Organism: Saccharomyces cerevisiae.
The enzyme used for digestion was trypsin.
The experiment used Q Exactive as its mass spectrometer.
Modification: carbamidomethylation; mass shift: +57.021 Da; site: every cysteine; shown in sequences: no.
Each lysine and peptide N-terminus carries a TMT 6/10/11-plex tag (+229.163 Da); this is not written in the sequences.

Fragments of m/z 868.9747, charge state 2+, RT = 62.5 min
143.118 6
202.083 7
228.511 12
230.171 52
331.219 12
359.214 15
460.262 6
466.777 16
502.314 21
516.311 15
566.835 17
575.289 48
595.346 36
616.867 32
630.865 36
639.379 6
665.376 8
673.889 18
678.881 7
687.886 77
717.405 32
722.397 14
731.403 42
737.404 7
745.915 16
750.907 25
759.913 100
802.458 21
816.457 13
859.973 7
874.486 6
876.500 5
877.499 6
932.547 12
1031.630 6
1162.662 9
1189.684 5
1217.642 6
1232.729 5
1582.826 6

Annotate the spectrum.
m/z 1162.662: y(10)
m/z 359.214: b(1)
m/z 460.262: b(2)
m/z 575.289: b(3)
m/z 932.547: b(4)
m/z 566.835: b(6)^2+
m/z 1189.684: b(7)
m/z 595.346: b(7)^2+
m/z 630.865: b(8)^2+
m/z 687.886: b(9)^2+
m/z 731.403: b(10)^2+
m/z 759.913: b(11)^2+
m/z 816.457: b(12)^2+
m/z 678.881: b(9)-H2O^2+
m/z 722.397: b(10)-H2O^2+
m/z 750.907: b(11)-H2O^2+
m/z 331.219: a(1)
m/z 859.973: precursor-H2O^2+
m/z 202.083: int(NS)
m/z 230.171: whole tag

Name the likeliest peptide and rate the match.
  ETDKVTGANSGIS, probability 99%